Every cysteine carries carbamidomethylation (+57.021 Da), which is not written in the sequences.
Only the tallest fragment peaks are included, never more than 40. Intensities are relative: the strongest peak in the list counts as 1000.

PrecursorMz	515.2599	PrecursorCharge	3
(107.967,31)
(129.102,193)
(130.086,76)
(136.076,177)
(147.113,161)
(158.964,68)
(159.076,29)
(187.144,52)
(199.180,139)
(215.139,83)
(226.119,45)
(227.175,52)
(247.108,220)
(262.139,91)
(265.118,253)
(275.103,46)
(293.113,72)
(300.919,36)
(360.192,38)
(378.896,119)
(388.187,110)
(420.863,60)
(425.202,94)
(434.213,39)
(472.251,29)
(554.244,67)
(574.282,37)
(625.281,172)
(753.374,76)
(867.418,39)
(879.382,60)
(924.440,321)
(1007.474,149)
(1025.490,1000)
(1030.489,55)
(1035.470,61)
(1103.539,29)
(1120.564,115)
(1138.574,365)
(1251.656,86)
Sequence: EYLLTGNKAEYDK
Posterior probability: 99%
Modifications: none | Monoisotopic mass: 1542.7566 Da | Intensity explained: 82% | Backbone bonds with an ion: 11 of 12 | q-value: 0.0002 | From protein: Uncharacterized protein (NVIE_007020, A0A060HI14) | Precursor neutral mass: 1542.758 Da
Peak assignments: 129.102 -> y1-H2O; 130.086 -> y1-NH3; 136.076 -> immonium Y; 147.113 -> y1; 159.076 -> internal-TG; 187.144 -> internal-LT-CO; 199.180 -> internal-LL-CO; 215.139 -> internal-LT; 227.175 -> internal-LL; 262.139 -> y2; 265.118 -> a2; 275.103 -> b2-H2O; 293.113 -> b2; 388.187 -> b3-H2O; 425.202 -> y3; 434.213 -> y7 2+; 554.244 -> y4; 625.281 -> y5; 753.374 -> y6; 867.418 -> y7; 924.440 -> y8; 1007.474 -> y9-H2O; 1025.490 -> y9; 1120.564 -> y10-H2O; 1138.574 -> y10; 1251.656 -> y11

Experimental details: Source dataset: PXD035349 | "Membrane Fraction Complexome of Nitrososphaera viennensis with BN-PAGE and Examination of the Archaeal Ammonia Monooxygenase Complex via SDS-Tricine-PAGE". Sample organism: Nitrososphaera viennensis EN76. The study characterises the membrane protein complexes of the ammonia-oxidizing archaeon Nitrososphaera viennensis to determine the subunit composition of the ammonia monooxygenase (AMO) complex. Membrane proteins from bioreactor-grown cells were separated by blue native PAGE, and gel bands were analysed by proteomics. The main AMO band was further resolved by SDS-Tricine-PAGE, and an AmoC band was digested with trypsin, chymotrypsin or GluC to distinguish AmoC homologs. Proteins were subjected to digestion with trypsin. Data acquired on Q Exactive HF. Charge deconvolution was applied to those fragments whose charge was readable.